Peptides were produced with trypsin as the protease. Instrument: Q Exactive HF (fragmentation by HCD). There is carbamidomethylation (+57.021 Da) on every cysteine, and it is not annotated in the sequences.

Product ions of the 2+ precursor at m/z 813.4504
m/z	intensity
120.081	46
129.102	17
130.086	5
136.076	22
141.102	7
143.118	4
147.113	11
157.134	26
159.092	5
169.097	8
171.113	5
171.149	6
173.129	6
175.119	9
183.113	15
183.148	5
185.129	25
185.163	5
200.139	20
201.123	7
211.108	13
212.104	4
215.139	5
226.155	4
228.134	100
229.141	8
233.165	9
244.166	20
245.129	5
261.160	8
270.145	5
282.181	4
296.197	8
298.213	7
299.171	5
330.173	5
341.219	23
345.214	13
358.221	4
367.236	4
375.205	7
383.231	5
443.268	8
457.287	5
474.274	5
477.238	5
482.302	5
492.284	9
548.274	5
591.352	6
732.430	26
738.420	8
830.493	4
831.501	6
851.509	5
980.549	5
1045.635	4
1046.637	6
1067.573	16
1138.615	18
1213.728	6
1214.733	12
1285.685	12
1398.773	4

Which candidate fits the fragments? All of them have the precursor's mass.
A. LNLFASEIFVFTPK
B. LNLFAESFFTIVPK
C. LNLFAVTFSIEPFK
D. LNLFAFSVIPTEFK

LNLFASEIFVFTPK, option A. Matching b and y ions: 14 for A, 9 for B, 7 for C and 7 for D.

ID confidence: 0.99
Assigned peaks:
228.13,b2
120.08,F immonium
341.22,b3
244.17,y2
200.14,a2
1138.62,y10
129.10,y1-18
1067.57,y9
211.11,b2-17
345.21,y3
1285.69,y11
147.11,y1
233.17,internal LF-28
492.28,y4
261.16,internal LF
738.42,y6
375.21,internal NLF
591.35,y5
851.51,y7
474.27,y4-18
130.09,y1-17
477.24,internal SEIF
980.55,y8
226.16,y2-18
1398.77,y12
Probable co-eluting peptide: AILNPATLVPFLVEK, 2+, precursor 812.99. Ions: b2 185.13, b3 298.21, y6 732.43, y7 831.50, y9 1045.64, y11 1213.73